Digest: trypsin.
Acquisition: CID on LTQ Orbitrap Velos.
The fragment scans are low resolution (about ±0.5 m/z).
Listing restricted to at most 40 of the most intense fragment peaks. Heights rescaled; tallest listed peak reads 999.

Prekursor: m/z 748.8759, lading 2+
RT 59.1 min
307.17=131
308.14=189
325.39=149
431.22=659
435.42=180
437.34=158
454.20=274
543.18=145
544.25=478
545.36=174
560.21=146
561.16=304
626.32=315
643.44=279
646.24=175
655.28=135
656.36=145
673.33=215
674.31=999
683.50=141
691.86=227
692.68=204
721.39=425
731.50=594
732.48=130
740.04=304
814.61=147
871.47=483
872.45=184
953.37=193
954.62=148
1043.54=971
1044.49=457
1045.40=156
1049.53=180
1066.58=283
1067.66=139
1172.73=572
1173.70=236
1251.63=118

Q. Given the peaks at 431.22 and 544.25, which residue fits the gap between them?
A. Gap 113.03: leucine or isoleucine (L/I), residue mass 113.08.

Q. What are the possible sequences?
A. NPLEGDGGNVLGQAR
Posterior probability: 99%

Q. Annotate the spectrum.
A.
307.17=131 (b3-18)
308.14=189 (b3-17)
325.39=149 (b3)
431.22=659 (y4)
435.42=180 (?)
437.34=158 (b4-17)
454.20=274 (b4)
543.18=145 (?)
544.25=478 (y5)
545.36=174 (y5 13C)
560.21=146 (?)
561.16=304 (?)
626.32=315 (b6)
643.44=279 (y6)
646.24=175 (?)
655.28=135 (a7)
656.36=145 (?)
673.33=215 (?)
674.31=999 (?)
683.50=141 (?)
691.86=227 (y14^2+)
692.68=204 (?)
721.39=425 (?)
731.50=594 (?)
732.48=130 (?)
740.04=304 (p-18^2+)
814.61=147 (y8)
871.47=483 (y9)
872.45=184 (y9 13C)
953.37=193 (b10)
954.62=148 (?)
1043.54=971 (y11)
1044.49=457 (y11 13C)
1045.40=156 (?)
1049.53=180 (b11-17)
1066.58=283 (b11)
1067.66=139 (b11 13C)
1172.73=572 (y12)
1173.70=236 (y12 13C)
1251.63=118 (b13)

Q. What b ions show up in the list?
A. b3, b4, b6, b10, b11 and b13.

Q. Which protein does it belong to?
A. Peptidase (HNV28_06645, A0A7Y4IEW7), residues 127 to 141.

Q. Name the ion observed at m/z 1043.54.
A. m/z: 1043.54 | Ion: y11 | Description: the last 11 residues (GDGGNVLGQAR), charge 1+

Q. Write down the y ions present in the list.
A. y4, y5, y6, y8, y9, y11, y12 and y14.